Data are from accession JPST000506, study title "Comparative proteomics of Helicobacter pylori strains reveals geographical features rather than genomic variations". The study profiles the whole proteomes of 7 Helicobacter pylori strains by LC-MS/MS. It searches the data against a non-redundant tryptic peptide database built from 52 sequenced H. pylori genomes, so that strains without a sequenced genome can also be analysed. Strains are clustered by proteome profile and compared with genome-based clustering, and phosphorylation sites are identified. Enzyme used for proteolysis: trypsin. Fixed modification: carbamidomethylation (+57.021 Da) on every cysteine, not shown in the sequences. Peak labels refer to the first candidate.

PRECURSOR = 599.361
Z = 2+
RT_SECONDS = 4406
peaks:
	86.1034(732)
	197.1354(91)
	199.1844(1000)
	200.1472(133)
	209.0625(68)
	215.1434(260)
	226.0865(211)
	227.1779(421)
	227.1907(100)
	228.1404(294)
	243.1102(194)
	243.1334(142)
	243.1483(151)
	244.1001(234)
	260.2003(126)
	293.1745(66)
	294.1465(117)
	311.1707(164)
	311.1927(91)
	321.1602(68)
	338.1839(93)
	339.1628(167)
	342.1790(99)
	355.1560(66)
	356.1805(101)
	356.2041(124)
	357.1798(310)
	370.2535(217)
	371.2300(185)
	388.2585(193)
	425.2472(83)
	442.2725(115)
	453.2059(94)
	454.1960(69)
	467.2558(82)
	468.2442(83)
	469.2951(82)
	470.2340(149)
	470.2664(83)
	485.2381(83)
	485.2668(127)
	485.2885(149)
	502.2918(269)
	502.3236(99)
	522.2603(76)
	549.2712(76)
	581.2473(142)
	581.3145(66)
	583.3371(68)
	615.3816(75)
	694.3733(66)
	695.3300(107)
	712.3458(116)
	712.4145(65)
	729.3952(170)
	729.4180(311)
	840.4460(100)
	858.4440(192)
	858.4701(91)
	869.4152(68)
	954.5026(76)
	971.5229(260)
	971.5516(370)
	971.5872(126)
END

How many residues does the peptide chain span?
Length: 10 residues.

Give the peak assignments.
260.2003 [y(2) +LK]; 388.2585 [y(3) +Q]; 502.2918 [y(4) +N]; 615.3816 [y(5) +I]; 729.4180 [y(6) +N]; 858.4701 [y(7) +E]; 971.5516 [y(8) +L]; 227.1779 [b(2) +LI]; 469.2951 [b(4) +LE]; 583.3371 [b(5) +N]; 371.2300 [y(3)-NH3]; 485.2668 [y(4)-NH3]; 712.4145 [y(6)-NH3]; 840.4460 [y(7)-H2O]; 954.5026 [y(8)-NH3]; 199.1844 [a(2)]; 339.1628 [internal LEN-H2O]; 342.1790 [internal NIN]; 357.1798 [internal LEN]; 470.2340 [internal NINQ]; 470.2664 [internal ILEN]

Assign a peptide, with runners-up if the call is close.
LILENINQLK (0.99)